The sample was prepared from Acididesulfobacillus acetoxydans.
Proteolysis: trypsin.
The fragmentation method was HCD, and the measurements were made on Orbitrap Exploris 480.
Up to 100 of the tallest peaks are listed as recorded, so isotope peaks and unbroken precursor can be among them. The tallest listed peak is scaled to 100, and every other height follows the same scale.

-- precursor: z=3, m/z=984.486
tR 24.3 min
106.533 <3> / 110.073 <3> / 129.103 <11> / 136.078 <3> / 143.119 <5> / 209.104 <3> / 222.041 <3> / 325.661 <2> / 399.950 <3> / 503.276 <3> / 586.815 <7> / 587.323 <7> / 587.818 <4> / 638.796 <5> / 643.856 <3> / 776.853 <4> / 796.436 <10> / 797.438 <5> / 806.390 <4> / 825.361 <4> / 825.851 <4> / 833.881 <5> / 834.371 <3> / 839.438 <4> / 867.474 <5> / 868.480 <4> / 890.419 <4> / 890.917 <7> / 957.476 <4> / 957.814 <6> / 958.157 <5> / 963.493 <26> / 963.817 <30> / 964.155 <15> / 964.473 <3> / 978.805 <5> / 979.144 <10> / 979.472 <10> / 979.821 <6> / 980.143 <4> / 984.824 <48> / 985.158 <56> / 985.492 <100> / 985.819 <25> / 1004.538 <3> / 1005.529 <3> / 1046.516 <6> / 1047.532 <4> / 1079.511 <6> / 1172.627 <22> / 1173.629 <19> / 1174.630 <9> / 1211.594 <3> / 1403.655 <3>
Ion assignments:
1172.63  y11
1173.63  y11 iso1
129.10  y1-18
796.44  y7
979.14  parent-17(3+) iso1
979.47  parent-17(3+) iso2
1174.63  y11 iso2
890.92  b15(2+) iso1
587.32  y11(2+) iso1
586.82  y11(2+)
1046.52  b9
867.47  y8
978.81  parent-17(3+)
833.88  b14(2+)
797.44  y7 iso1
143.12  a2
868.48  y8 iso1
776.85  b13(2+)
890.42  b15(2+)
825.36  b14-17(2+)
110.07  imm H
1004.54  y9
1211.59  b11-64
136.08  imm Y
Peptide call: AVETGRM[Oxidation]WVNDYNNLPAHAPFGGYKK (confidence 90%)
Mods: oxidation on M7
Chemical formula: C133H195N37O38S
Intensity explained: 31%
Bonds covered: 7 of 25
Protein: Aldehyde dehydrogenase B (DEACI_0771, A0A8S0WW96)
Organism: Acididesulfobacillus acetoxydans
Observed mass: 2950.436 Da